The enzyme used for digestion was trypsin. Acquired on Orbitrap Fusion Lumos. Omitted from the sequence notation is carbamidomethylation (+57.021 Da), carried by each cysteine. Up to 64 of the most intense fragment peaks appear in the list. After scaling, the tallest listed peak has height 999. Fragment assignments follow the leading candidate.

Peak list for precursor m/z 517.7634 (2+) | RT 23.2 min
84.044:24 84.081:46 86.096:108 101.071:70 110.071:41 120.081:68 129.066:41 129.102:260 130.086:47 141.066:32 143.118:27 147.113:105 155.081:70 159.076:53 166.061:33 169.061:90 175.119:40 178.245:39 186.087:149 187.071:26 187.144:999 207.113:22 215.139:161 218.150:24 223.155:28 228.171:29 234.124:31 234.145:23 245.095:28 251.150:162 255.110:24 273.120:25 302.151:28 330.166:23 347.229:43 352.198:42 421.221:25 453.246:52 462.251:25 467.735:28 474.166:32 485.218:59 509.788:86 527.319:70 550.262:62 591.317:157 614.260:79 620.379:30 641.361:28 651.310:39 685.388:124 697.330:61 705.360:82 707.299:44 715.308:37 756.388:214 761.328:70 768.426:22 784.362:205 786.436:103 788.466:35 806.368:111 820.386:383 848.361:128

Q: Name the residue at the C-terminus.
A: Lysine, written K.

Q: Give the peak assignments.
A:
  84.081 Imm-K-NH3
  86.096 Imm-L/I
  129.102 y1-H2O
  130.086 y1-NH3
  147.113 y1
  187.144 a2
  215.139 b2
  234.145 y2
  245.095 int PM(ox)
  330.166 b3
  347.229 y3
  474.166 int DNPM(ox)
  527.319 y5-CH4SO
  591.317 y5
  641.361 y6-CH4SO
  705.360 y6
  756.388 y7-CH4SO
  784.362 b7-NH3
  820.386 y7

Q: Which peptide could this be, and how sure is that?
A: TIDNPM(ox)LSK
Confidence: 0.98